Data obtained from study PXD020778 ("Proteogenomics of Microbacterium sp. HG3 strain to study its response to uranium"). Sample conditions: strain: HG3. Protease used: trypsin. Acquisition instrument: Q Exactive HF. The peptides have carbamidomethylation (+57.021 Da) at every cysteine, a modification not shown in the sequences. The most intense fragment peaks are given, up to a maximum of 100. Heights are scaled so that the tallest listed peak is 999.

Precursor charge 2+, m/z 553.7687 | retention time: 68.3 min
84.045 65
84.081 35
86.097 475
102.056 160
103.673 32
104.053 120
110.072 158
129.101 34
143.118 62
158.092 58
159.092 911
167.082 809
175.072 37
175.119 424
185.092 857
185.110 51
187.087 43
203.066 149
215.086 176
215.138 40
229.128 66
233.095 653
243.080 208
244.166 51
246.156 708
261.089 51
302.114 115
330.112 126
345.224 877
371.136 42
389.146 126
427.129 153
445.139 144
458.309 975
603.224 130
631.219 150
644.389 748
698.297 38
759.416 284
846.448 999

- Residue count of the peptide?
  Number of residues: 9.

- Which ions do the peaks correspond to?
  175.119 y1, 246.156 y2, 345.224 y3, 458.309 y4, 644.389 y5, 759.416 y6, 846.448 y7, 261.089 b2, 158.092 y1-NH3, 229.128 y2-NH3, 243.080 b2-H2O, 330.112 b3-H2O, 445.139 b4-H2O, 631.219 b5-H2O, 102.056 a1, 233.095 a2, 175.072 int SD-CO, 203.066 int SD, 302.114 int DW, 371.136 int SDW-H2O, 389.146 int SDW, 84.045 imm. E-H2O, 86.097 imm. L/I, 104.053 imm. M, 159.092 imm. W

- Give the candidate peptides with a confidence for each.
  - EMSDWLVAR (99%)

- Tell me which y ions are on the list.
  y1, y2, y3, y4, y5, y6 and y7.

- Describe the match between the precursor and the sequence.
  m/z (calc) = 553.7686; error = +0.2 ppm.

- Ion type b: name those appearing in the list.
  b2.

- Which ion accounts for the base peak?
  At m/z 846.448 the ion is y7, which denotes the last 7 residues (SDWLVAR), charge 1+.